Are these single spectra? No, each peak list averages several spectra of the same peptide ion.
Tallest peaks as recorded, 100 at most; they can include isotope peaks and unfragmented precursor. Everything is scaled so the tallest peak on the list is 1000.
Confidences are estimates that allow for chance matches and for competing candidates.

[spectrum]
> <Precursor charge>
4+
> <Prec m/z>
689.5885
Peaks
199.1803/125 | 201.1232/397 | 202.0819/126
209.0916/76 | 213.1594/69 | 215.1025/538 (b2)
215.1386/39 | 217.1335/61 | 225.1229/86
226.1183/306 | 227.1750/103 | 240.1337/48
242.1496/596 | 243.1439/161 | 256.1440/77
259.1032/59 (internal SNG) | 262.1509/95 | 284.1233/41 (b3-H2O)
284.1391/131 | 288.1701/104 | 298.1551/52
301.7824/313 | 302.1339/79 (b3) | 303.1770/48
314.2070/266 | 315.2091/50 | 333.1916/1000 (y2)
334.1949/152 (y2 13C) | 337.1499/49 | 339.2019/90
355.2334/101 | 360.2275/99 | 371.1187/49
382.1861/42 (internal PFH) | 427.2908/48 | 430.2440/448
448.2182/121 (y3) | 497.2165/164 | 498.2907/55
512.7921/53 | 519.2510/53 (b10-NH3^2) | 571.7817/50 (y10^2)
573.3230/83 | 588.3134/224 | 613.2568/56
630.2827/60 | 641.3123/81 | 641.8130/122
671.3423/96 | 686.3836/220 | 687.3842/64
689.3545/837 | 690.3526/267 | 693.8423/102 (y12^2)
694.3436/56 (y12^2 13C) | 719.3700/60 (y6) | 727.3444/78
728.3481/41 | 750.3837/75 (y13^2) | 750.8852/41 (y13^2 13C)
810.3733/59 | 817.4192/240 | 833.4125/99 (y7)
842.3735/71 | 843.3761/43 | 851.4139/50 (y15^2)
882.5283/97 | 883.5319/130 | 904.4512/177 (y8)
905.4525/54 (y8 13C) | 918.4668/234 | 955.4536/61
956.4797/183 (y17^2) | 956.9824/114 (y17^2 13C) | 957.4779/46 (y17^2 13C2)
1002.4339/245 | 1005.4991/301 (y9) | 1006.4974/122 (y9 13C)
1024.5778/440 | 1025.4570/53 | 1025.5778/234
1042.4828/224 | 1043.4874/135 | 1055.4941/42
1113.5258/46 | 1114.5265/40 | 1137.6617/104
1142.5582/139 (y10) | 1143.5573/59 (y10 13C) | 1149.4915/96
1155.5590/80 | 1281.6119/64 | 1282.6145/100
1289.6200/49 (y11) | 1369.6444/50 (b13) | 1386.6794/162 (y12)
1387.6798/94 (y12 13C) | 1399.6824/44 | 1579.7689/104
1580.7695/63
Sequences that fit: {"DVSNGENKPLSDLPFHTANGTLDWK": 0.99}
PTMs: none | Formula: C121H183N33O41 | Monoisotopic mass: 2754.3249 Da | Organism: Escherichia coli | Order not fixed by the main ion series: D1-V2, N4-K8, P9-L10, S11-D12, G20-L22, W24-K25

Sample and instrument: Species of origin: Escherichia coli. The peptide ions were fragmented by HCD.